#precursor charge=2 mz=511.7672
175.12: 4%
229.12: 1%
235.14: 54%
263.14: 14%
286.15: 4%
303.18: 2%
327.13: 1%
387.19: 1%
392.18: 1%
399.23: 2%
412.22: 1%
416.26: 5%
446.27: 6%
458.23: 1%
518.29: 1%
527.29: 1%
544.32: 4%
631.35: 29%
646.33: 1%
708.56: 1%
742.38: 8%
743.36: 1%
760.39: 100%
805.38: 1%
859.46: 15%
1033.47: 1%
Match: YVESQLQR
Posterior probability: 99%
Next best: nothing close
Calculated mass: 1021.5193 Da; Precursor mass error: +0.6 ppm; Intensity explained: 94%; Bonds covered: 7 of 7; Protein: Thioredoxin domain-containing protein 5 (TXNDC5, Q8NBS9); Species: Homo sapiens; Precursor neutral mass: 1021.520 Da; Termini: one end was not made by the enzyme; Residues the ladder does not order: none
Peak labels:
175.12	y1
229.12	int. VE
235.14	a2
263.14	b2
286.15	y2-NH3
303.18	y2
392.18	b3
399.23	y3-NH3
416.26	y3
458.23	int. ESQL
527.29	y4-NH3
544.32	y4
631.35	y5
742.38	y6-H2O
743.36	y6-NH3
760.39	y6
859.46	y7

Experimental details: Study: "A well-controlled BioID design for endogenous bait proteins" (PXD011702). Organism: Homo sapiens. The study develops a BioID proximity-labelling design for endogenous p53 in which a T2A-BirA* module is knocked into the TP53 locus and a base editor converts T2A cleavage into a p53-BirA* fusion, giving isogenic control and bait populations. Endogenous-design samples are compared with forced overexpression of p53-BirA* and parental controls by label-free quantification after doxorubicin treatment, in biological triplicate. Sample details: strain: HCT116; material: cells; treatment: doxorubicin and biotin; dose: doxorubicin 1 µM; biotin 50 µM; time: 24 h; medium: McCoy's 5A with dialyzed FBS; extract: streptavidin enrichment of biotinylated proteins. The peptides come from proteins digested with trypsin. MS/MS acquired on Q Exactive. Fragment m/z values are singly charged equivalents where a charge could be assigned, and as recorded otherwise.